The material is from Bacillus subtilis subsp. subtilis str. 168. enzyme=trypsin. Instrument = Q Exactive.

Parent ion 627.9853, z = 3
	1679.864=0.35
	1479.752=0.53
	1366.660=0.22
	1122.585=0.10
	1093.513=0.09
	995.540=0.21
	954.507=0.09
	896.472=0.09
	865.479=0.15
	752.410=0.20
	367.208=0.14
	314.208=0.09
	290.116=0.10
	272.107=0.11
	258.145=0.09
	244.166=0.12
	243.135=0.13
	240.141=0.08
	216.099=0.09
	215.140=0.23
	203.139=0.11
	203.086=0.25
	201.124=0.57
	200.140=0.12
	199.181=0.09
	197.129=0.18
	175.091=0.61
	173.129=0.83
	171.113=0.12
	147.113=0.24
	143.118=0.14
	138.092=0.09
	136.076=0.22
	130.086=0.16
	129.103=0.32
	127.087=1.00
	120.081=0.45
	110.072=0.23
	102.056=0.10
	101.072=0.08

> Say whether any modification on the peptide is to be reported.
Negative.

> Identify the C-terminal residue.
Lysine, i.e. K.

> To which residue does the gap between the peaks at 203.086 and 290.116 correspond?
Peak-to-peak difference 87.030; matches serine (S), residue mass 87.032.

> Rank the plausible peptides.
AMSILEDEQLSNRFTK 0.99

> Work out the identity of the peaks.
Q immonium	101.072
E immonium	102.056
F immonium	120.081
y1-H2O+	129.103
y1-NH3+	130.086
y1+	147.113
a2+	175.091
b2+	203.086
b3-H2O+	272.107
b3+	290.116
internal-SIL	314.208
y6+	752.410
y7+	865.479
y9+	1122.585
y11+	1366.660
y12+	1479.752
y14+	1679.864

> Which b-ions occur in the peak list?
b2 and b3.